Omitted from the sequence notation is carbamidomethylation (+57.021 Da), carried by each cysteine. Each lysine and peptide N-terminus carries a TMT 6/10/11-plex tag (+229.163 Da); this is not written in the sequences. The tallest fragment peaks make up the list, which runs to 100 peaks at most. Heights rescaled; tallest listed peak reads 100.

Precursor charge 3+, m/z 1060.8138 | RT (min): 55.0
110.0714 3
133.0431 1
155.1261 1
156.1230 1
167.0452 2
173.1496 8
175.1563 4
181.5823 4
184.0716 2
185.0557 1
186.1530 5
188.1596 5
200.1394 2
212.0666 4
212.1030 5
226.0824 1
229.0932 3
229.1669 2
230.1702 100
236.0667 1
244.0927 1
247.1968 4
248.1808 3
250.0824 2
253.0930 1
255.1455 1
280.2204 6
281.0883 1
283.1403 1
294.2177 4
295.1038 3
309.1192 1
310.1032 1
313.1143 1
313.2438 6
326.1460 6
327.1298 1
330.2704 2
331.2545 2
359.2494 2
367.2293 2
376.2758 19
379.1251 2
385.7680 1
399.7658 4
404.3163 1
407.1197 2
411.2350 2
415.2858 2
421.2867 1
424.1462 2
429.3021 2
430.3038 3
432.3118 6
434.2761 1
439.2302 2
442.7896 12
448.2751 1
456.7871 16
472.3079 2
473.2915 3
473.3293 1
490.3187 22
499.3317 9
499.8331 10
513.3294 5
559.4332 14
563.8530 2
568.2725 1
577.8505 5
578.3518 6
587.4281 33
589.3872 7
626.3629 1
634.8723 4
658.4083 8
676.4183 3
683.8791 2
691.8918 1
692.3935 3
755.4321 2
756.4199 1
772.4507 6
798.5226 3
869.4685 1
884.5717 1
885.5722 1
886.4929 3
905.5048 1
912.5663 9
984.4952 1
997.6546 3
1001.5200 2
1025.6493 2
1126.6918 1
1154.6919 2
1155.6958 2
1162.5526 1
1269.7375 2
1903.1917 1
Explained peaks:
133.0431	imm. C(cam)
230.1702	whole tag
294.2177	b1(2+)
326.1460	internal-PNN
359.2494	y1-NH3
376.2758	y1
399.7658	b3(2+)
439.2302	internal-PNNI
448.2751	b4-NH3(2+)
456.7871	b4(2+)
472.3079	y2-H2O
473.2915	y2-NH3
490.3187	y2
513.3294	b5(2+)
559.4332	a1
568.2725	internal-PNNIE
577.8505	b6(2+)
578.3518	b6(2+)+i
587.4281	b1
589.3872	y3
626.3629	b7-NH3(2+)
634.8723	b7(2+)
658.4083	y4-H3PO4
691.8918	b8(2+)
756.4199	b9(2+)
772.4507	y5-H3PO4
798.5226	b3
884.5717	a4
885.5722	a4+i
886.4929	y6-H3PO4
912.5663	b4
997.6546	a5
1001.5200	y7-H3PO4
1025.6493	b5
1126.6918	a6
1154.6919	b6
1155.6958	b6+i
Best hit: KPNNIENNEES[Phospho]NCDNNS[Phospho]VNK
ID confidence: 99%
Chemical formula: C114[13C]12H207N34[15N]3O52P2S; Theoretical neutral mass: 3179.4200 Da; Precursor error: -0.1 ppm; Explained intensity: 64%; Backbone bonds with an ion: 11 of 19; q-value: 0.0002; Protein: Uncharacterized protein (PF3D7_1013200, Q8IJR3); Location: 305-324; Organism: Plasmodium falciparum

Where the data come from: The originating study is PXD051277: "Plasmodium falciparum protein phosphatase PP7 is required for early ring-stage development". The sample comes from Plasmodium falciparum 3D7. The sample: strain: 3D7 DiCre PP7-HA:loxP; material: schizonts (saponin-lysed parasite pellet); medium: RPMI 1640 with Albumax II in human erythrocytes; extract: SMOAC phosphopeptide enrichment, basic reversed-phase fractionation; tmt channels: vehicle (DMSO) vs rapamycin-induced PP7 disruption, 5 each; fraction: fraction 4. Proteins were digested with trypsin. Which instrument and fragmentation? Orbitrap Eclipse and HCD.